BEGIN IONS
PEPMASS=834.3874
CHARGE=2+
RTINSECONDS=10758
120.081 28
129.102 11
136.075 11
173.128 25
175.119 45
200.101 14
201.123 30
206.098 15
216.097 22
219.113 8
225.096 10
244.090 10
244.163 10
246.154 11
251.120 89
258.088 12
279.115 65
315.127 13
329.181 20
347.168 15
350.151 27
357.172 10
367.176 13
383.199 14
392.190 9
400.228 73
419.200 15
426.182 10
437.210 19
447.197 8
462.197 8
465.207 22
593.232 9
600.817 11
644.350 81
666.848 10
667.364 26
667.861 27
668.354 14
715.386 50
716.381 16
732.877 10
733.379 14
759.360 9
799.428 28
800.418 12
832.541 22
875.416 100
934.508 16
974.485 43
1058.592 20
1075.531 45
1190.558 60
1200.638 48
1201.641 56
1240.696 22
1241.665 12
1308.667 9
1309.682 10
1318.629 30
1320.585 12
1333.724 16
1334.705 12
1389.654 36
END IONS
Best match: MFAQDTVC[Carbamidomethyl]APFPQR
Confidence in the match: confident
PTMs: carbamidomethylation on C8
Monoisotopic mass: 1666.7596 Da
Intensity explained: 58%
From protein: Methylcytosine dioxygenase TET1 (TET1, Q8NFU7)
Residues: 242-255
Order not fixed by the main ion series: M1-F2, P10-F11, P12-Q13
Ion assignments: [(120.081, "immonium F"), (173.128, "int TV-CO"), (175.119, "y1"), (200.101, "int AQ"), (201.123, "int TV"), (216.097, "int QD-CO"), (219.113, "int FA"), (244.090, "int QD"), (251.120, "a2"), (279.115, "b2"), (315.127, "int AQD"), (347.168, "int FAQ"), (350.151, "b3"), (383.199, "y3-NH3"), (400.228, "y3"), (462.197, "int FAQD"), (593.232, "b5"), (644.350, "y5"), (715.386, "y6"), (875.416, "y7"), (974.485, "y8"), (1075.531, "y9"), (1190.558, "y10"), (1389.654, "y12")]

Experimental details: The biological material was derived from Homo sapiens. Sample conditions: strain: K562; treatment: none (nuclear proteome); extract: nuclear extract, FASP digest; method: label-free, SAX fractionation; fraction: SAX pH 11. Cleaved with trypsin. Precursor fragmentation: HCD.